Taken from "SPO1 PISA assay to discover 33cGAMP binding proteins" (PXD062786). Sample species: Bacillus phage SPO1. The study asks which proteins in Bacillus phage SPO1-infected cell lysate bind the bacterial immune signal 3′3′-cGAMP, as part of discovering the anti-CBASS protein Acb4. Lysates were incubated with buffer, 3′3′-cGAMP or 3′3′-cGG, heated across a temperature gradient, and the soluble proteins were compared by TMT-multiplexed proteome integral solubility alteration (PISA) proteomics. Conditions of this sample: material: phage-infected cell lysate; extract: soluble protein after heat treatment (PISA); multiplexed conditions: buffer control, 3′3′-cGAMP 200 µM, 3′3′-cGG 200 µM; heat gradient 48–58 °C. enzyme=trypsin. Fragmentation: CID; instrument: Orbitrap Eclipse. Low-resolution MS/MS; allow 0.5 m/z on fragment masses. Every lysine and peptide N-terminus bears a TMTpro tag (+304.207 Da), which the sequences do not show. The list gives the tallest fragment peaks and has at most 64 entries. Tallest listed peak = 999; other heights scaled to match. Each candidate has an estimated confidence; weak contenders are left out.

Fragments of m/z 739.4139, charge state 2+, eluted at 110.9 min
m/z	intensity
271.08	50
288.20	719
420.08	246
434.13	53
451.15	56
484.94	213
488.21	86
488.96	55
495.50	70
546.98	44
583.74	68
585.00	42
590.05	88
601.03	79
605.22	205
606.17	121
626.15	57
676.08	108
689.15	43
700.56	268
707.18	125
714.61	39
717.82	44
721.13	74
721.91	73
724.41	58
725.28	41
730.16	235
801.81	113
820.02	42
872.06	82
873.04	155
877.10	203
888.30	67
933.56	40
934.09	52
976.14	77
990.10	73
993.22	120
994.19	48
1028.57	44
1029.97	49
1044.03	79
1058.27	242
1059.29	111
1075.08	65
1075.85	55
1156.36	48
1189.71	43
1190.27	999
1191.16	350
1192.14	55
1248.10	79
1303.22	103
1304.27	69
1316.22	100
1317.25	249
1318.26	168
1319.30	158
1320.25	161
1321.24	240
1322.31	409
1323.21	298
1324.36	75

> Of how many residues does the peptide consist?
It contains 11 residues.

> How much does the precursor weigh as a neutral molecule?
1476.813 Da, obtained as 2 × (m/z − 1.00728).

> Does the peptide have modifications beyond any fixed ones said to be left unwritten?
No modification to report.

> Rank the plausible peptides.
DGISAEVVDLR (99%)

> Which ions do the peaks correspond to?
288.20 = y2; 420.08 = b1; 484.94 = y4-NH3; 590.05 = b3; 601.03 = y5; 877.10 = b6; 888.30 = y8; 976.14 = b7; 1058.27 = y10; 1059.29 = y10 13C; 1190.27 = b9; 1191.16 = b9 13C; 1303.22 = b10; 1304.27 = b10 13C

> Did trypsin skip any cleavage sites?
No site was missed.

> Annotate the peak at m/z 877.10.
Assignment for m/z 877.10: b6, i.e. the first 6 residues (DGISAE), charge 1+.

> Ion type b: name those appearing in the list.
b1, b3, b6, b7, b9 and b10.

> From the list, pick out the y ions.
y2, y5, y8 and y10.